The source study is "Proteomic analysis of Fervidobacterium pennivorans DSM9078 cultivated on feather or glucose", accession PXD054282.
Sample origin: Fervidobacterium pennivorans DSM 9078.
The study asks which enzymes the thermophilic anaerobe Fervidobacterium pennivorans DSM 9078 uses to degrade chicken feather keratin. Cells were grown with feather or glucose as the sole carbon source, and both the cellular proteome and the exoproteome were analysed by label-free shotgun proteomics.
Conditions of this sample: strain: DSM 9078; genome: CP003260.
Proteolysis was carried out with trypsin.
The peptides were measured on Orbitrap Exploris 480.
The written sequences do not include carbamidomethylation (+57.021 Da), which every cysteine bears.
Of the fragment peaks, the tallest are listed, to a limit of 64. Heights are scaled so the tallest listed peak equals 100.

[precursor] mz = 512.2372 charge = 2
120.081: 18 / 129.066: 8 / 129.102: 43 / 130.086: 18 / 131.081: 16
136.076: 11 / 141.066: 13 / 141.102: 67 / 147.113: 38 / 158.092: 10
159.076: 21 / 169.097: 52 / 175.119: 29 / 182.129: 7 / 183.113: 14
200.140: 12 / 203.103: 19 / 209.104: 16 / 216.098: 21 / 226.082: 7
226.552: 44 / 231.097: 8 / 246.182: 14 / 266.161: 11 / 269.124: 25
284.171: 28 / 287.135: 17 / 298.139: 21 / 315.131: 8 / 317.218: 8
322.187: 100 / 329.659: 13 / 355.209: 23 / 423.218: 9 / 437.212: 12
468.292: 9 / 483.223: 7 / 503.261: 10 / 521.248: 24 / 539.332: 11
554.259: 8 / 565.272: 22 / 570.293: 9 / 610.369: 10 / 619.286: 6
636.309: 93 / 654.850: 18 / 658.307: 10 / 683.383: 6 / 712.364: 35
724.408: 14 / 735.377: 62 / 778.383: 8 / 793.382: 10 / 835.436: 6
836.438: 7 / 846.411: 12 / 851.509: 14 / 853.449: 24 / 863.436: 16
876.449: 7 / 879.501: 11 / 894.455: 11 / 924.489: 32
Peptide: TEETMDGIK
P(correct): 0.30
Next best: something unlisted 0.70
Precursor neutral mass: 1022.460 Da
Ions assigned:
y1-H2O 129.10
y1-NH3 130.09
y1 147.11
a2 203.10
b2 231.10
y3 317.22
y7 793.38